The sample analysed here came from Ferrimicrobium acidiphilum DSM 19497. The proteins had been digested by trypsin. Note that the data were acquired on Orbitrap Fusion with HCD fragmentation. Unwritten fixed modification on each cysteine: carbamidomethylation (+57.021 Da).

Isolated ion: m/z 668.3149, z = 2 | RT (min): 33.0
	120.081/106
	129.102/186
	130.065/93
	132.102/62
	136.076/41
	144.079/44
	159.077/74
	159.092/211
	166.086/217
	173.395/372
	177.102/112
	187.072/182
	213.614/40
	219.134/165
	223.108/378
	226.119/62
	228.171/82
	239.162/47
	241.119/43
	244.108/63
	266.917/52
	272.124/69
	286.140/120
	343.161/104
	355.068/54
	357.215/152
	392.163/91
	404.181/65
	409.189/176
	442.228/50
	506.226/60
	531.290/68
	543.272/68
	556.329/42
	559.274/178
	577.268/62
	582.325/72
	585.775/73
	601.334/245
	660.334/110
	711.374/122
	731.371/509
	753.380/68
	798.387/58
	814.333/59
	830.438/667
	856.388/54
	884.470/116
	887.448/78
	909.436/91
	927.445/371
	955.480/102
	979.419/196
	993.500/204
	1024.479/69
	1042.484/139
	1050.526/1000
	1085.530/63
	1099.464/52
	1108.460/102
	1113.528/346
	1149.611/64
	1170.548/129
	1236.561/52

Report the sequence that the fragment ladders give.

Precursor at m/z 668.3149 and 2+, hence neutral mass 1334.615 Da.

y-ion ladder, read starting at the C-terminus, from H2O plus a proton (19.018):
y1 166.086: +147.068 = F
y2 223.108: +57.022 = G
y3 409.189: +186.081 = W
y? 979.419: +570.230 = a gap of unknown composition
y? 1108.460: +129.041 = E
y? 1236.561: +128.101 = K
Last y ion to whole peptide (MH+): 99.06 = V

Reading from the N-terminal end, the b series starts at a proton (1.007):
b2 228.171: +227.164 = a gap consistent with K + V
b3 357.215: +129.044 = E
b5 582.325: +225.110 = a gap consistent with P + Q
b6 711.374: +129.049 = E
b8 927.445: +216.071 = a gap consistent with D + T, or E + S
b9 1113.528: +186.083 = W
b10 1170.548: +57.020 = G
Mass difference, last b ion to MH+ minus H2O: 147.06 = F

Together the steps give VKE[gap 225.110]E[gap 216.071]WGF, with each open stretch written as its mass.

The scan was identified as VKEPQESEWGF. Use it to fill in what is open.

PQ accounts for the 225.110 gap (calc. 225.111).
SE accounts for the 216.071 gap (calc. 216.075).
The whole peptide comes to 1334.614 Da, against 1334.615 measured.

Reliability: high, 99%
Fragment assignments:
immonium F: 120.08
immonium W: 159.09
y1: 166.09
y2: 223.11
b2: 228.17
b3: 357.22
y3: 409.19
b10-NH3 2+: 577.27
b5: 582.33
b10 2+: 585.78
b6: 711.37
b8-H2O: 909.44
b8: 927.45
y8: 979.42
a9: 1085.53
y9: 1108.46
b9: 1113.53
b10: 1170.55
y10: 1236.56